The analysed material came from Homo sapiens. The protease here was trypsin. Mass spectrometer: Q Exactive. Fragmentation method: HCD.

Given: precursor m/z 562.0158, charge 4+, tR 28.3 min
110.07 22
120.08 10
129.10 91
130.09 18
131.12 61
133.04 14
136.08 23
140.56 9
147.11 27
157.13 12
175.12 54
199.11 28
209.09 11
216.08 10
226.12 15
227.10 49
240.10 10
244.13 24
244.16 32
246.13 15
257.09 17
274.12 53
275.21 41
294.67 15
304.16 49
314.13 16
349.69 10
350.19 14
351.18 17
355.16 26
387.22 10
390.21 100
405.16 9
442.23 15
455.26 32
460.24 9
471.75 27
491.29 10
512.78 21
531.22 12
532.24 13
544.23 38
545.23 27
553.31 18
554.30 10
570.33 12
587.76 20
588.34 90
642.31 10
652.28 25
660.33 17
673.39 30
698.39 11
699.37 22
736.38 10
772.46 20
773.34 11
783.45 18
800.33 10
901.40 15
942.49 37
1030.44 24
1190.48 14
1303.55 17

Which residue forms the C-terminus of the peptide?
Lysine, i.e. K.

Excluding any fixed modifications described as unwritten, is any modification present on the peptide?
Yes, it has carbamidomethylation on C2 and carbamidomethylation on C7.

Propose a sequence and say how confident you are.
LC(+57.02)MVRPC(+57.02)EQEPEQPTDKK (0.99)

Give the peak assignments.
147.11 (y1), 275.21 (y2), 491.29 (y4), 588.34 (y5), 294.67 (y5++), 942.49 (y8), 471.75 (y8++), 274.12 (b2), 405.16 (b3), 660.33 (b5), 587.76 (b9++), 1303.55 (b10), 652.28 (b10++), 129.10 (y1-H2O), 130.09 (y1-NH3), 570.33 (y5-H2O), 698.39 (y6-H2O), 699.37 (y6-NH3), 349.69 (y6-H2O++), 350.19 (y6-NH3++), 246.13 (a2), 355.16 (QEP internal), 387.22 (MVR internal), 442.23 (PTDK internal), 133.04 (imm C(cam))